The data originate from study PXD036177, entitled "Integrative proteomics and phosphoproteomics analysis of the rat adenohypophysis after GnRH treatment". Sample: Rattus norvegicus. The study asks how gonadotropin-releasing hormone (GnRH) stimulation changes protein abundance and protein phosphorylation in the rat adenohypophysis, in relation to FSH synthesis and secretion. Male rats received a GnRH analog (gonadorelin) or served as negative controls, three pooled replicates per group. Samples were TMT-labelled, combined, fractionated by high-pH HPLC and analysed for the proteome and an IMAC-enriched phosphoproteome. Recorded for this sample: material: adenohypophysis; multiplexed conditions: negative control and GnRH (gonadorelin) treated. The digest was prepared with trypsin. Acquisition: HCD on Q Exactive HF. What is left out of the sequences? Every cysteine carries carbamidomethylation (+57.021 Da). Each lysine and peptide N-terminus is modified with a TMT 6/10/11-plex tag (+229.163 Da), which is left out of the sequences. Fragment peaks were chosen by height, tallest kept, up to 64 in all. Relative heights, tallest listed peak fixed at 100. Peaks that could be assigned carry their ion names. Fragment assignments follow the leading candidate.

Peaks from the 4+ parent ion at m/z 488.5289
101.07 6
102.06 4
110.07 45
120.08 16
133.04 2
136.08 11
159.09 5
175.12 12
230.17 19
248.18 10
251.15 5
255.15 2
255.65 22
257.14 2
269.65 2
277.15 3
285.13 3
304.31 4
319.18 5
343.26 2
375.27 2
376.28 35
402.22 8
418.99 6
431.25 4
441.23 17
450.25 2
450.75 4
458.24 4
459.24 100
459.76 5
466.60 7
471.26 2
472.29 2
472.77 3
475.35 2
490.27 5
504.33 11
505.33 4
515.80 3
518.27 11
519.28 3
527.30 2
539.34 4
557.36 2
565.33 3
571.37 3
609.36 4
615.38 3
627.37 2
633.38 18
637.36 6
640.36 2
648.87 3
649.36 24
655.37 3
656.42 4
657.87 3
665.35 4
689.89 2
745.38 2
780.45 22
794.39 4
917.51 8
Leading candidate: unidentified
Measured neutral mass: 1950.086 Da